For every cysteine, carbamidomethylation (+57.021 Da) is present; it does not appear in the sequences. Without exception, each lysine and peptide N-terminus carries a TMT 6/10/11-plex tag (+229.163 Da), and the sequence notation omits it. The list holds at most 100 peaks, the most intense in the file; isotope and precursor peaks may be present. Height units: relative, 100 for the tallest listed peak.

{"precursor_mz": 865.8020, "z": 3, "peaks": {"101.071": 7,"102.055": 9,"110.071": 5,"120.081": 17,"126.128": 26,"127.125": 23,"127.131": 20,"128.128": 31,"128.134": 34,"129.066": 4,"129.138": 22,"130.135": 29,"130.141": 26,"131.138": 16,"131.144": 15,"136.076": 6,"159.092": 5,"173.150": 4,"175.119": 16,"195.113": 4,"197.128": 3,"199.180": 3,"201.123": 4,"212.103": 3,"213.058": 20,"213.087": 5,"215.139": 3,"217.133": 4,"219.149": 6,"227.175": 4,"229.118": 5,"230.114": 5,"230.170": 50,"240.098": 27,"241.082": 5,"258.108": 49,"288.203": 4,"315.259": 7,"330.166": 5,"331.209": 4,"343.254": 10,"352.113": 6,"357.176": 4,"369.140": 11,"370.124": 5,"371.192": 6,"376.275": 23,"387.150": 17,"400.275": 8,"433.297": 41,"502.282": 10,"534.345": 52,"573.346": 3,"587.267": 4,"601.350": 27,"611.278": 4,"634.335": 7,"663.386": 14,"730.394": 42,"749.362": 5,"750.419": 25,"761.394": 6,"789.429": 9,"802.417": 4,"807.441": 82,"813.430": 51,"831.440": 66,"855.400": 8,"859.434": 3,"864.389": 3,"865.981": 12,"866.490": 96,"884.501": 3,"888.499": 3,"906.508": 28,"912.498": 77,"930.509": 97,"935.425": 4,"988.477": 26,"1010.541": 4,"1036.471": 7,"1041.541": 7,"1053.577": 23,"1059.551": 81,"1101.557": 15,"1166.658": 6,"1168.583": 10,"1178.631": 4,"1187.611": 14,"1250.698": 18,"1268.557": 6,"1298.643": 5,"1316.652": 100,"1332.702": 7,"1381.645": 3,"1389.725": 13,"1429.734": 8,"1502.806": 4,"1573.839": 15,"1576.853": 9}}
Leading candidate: NSAVETVEQELLFVGSETGK (0.99)
Matched intensity: 76%; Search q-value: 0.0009; Source protein: Probable ATP-dependent RNA helicase DDX52 (DDX52, Q9Y2R4); Species: Homo sapiens; Measured neutral mass: 2594.384 Da; Order not fixed by the main ion series: N1-A3
Labelled peaks: imm Q (101.071); imm E (102.055); imm F (120.081); reporter (126.128); reporter (127.125); reporter (127.131); reporter (128.128); reporter (128.134); reporter (129.138); reporter (130.135); reporter (130.141); reporter (131.138); reporter (131.144); LL-CO internal (199.180); TV internal (201.123); LL internal (227.175); VE internal (229.118); EQ-CO internal (230.114); tag ion (230.170); EQ-H2O internal (240.098); EQ internal (258.108); VET internal (330.166); VEQ internal (357.176); EQE-H2O internal (369.140); QEL internal (371.192); y1 (376.275); EQE internal (387.150); y2 (433.297); b3 (502.282); y3 (534.345); b4 (601.350); y4 (663.386); b5 (730.394); y5 (750.419); y6-H2O (789.429); y6 (807.441); b6-H2O (813.430); b6 (831.440); y7-H2O (888.499); y7 (906.508); b7-H2O (912.498); b7 (930.509); b8-H2O (1041.541); y8 (1053.577); b8 (1059.551); y9 (1166.658); b9 (1187.611); b10-H2O (1298.643); b10 (1316.652); b11 (1429.734)

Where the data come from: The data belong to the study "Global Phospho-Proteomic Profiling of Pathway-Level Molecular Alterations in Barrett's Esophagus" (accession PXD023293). Taxonomy: Homo sapiens. Experimental condition: material: esophageal biopsy; multiplexed: Barrett's esophagus, paired adjacent normal and non-Barrett's control biopsies. Peptides were produced with trypsin as the protease. The experiment used Q Exactive HF-X as its mass spectrometer. Charge deconvolution was applied to those fragments whose charge was readable.